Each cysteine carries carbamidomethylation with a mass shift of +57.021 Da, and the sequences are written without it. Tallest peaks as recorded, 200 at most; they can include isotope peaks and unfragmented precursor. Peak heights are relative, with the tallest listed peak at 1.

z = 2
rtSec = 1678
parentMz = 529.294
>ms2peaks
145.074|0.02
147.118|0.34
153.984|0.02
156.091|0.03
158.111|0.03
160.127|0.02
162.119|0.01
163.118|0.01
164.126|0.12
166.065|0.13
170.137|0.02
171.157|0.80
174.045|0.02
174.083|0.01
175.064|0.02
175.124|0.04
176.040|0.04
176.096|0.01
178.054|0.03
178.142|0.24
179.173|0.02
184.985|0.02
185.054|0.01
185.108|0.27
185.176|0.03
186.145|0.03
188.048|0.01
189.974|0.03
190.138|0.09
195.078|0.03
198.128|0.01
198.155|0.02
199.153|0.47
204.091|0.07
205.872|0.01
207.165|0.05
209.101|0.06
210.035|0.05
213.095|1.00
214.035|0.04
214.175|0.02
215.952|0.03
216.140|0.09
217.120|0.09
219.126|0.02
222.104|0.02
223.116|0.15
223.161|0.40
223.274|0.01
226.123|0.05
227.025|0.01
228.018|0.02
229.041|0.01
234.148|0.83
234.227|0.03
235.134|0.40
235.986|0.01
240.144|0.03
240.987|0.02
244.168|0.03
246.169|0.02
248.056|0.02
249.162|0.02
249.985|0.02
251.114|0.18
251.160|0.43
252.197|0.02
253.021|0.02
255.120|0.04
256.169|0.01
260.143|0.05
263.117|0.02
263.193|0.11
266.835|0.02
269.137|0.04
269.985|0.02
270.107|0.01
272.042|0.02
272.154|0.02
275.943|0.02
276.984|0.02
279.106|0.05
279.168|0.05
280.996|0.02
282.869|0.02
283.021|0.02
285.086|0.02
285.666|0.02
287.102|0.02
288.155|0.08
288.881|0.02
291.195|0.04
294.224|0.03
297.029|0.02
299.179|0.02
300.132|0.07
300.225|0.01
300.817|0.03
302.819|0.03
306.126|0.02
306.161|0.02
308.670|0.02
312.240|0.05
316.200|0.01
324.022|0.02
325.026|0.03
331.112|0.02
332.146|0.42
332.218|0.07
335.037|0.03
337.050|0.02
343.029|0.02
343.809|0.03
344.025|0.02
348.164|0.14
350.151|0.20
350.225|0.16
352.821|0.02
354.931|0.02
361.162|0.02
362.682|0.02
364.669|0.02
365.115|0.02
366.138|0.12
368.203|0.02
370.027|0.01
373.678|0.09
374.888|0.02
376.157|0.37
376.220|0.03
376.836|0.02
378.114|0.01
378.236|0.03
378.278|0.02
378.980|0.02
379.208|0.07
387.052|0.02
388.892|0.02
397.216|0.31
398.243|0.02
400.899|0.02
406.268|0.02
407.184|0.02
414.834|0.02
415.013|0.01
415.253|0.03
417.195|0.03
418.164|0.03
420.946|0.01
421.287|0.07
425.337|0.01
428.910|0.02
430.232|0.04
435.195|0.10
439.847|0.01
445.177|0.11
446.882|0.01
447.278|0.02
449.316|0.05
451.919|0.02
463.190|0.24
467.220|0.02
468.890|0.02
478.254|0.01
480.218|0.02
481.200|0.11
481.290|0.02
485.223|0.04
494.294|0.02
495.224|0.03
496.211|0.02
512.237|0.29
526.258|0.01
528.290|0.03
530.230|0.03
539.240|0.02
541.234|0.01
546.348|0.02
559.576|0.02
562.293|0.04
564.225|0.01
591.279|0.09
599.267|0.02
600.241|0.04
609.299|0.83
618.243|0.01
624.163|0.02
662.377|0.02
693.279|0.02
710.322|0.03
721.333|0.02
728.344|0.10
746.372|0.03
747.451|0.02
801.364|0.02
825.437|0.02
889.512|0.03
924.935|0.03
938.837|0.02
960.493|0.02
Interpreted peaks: 147.118: y1; 234.148: y2; 397.216: y3; 512.237: y4; 609.299: y5; 746.372: y6; 373.678: y6^2+; 430.232: y7^2+; 199.153: b2; 312.240: b3; 546.348: b5; 216.140: y2-18; 217.120: y2-17; 379.208: y3-18; 495.224: y4-17; 591.279: y5-18; 728.344: y6-18; 364.669: y6-18^2+; 294.224: b3-18; 171.157: a2; 350.151: internal HPD; 350.225: internal VLH; 366.138: internal DYS; 376.157: internal PDY; 447.278: internal VLHP; 463.190: internal PDYS
Top hit: VVLHPDYSK
Assignment confidence: 0.99
Modified residues: none
Molecular formula: C49H76N12O14
Calculated monoisotopic mass: 1056.5604 Da
Intensity explained: 41%
Bond coverage: 7 of 8
Neutral mass: 1056.573 Da
Order not fixed by the main ion series: none

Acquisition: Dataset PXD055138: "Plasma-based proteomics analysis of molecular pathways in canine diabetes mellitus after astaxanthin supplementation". The sample is from Canis lupus familiaris. Sample conditions: material: blood plasma (pooled within group); health: diabetes mellitus; time: day 0; method: nano-LC C18, positive mode, Q-TOF compact, label-free. Enzyme: trypsin.